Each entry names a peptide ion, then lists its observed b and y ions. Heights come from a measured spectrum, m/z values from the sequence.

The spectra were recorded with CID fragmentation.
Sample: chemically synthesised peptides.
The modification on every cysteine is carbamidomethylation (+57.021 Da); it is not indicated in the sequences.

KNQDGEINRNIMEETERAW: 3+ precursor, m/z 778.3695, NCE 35
243.145 1 b2
432.235 4 y3
486.231 9 b4
528.265 1 b9²⁺
561.278 2 y4
585.286 2 b10²⁺
641.829 6 b11²⁺
662.326 8 y5
672.295 2 b6
707.349 5 b12²⁺
717.843 2 y11²⁺
791.368 8 y6
831.407 18 y13²⁺
836.391 5 b14²⁺
886.915 1 b15²⁺
895.928 3 y14²⁺
899.422 1 b8
920.411 9 y7
924.439 83 y15²⁺
951.437 3 b16²⁺
981.952 27 y16²⁺
1029.487 2 b17²⁺
1045.982 27 y17²⁺
1051.451 13 y8
1065.006 1 b18²⁺
1103.003 100 y18²⁺
1164.535 2 y9
1278.578 2 y10

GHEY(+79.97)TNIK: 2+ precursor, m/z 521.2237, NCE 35
147.113 1 y1
195.088 63 b2
260.197 9 y2
284.084 3 b4²⁺
324.130 26 b3
334.607 2 b5²⁺
374.240 9 y3
391.629 9 b6²⁺
424.184 4 y6²⁺
448.171 14 b7²⁺
475.287 53 y4
492.713 56 y7²⁺
567.160 11 b4
668.208 5 b5
718.317 49 y5
782.250 25 b6
847.360 100 y6
895.335 62 b7

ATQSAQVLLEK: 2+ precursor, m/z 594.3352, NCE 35
173.092 1 b2
276.155 13 y2
301.151 4 b3
388.183 10 b4
389.239 50 y3
459.220 14 b5
502.324 33 y4
508.293 100 y9²⁺
558.817 14 y10²⁺
587.278 3 b6
601.392 16 y5
686.347 14 b7
729.451 43 y6
799.431 27 b8
800.488 33 y7
887.520 61 y8
912.515 16 b9
1015.578 17 y9
1041.557 11 b10